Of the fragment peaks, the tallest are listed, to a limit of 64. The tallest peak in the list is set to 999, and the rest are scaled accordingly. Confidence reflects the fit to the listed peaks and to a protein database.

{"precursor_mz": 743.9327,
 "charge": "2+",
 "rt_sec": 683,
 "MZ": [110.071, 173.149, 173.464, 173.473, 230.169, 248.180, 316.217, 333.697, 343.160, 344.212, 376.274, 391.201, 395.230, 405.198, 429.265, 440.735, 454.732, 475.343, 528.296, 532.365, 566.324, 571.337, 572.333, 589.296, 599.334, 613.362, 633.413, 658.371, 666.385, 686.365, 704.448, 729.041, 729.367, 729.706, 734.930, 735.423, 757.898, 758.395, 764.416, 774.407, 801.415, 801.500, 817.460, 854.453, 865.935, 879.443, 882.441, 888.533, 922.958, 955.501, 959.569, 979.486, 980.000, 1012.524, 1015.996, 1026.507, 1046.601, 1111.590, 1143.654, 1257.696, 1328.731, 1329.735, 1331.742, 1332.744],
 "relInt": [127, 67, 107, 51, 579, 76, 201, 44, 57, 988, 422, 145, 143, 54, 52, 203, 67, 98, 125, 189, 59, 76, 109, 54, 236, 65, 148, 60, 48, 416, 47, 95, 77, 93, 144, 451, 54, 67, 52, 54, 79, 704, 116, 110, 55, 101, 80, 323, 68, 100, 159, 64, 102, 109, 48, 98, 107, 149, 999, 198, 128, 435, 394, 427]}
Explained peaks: 376.274 (y(1)); 475.343 (y(2)); 532.365 (y(3)); 633.413 (y(4)); 704.448 (y(5)); 801.500 (y(6)); 888.533 (y(7)); 959.569 (y(8)); 1046.601 (y(9)); 1143.654 (y(10)); 572.333 (y(10)++); 344.212 (b(1)); 528.296 (b(3)); 599.334 (b(4)); 686.365 (b(5)); 854.453 (b(7)); 955.501 (b(8)); 1012.524 (b(9)); 1111.590 (b(10)); 316.217 (a(1)); 571.337 (a(4)); 658.371 (a(5)); 734.930 (parent-H2O++); 735.423 (parent-NH3++); 343.160 (internal PSAS); 230.169 (tag ion)
ID: (tmt)-NPSASPATGVK(tmt) 0.99
Molecular formula: C59[13C]8H113N15[15N]2O20
Precursor error: -3.3 ppm
Share of listed intensity explained: 63%
Backbone bonds with an ion: 10 of 10
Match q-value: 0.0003
Protein: 2-oxoglutarate dehydrogenase, mitochondrial (CTHT_0001270, G0RZ09)
Location: 1007-1017
Species: Chaetomium thermophilum
Precursor neutral mass: 1485.851 Da
Order not fixed by the main ion series: none

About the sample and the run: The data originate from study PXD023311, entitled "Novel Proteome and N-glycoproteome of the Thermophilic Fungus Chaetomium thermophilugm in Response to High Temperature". Sampled organism(s): Thermochaetoides thermophila. Experimental condition: strain: CGMCC 3.17990; material: mycelium; medium: CCM medium; time: 3 days growth; temperature: 30, 50 and 55 °C mixed in one TMT set; fraction: 11. Proteins were cut into peptides with trypsin. Fragment spectra were generated by HCD and measured on Q Exactive Plus.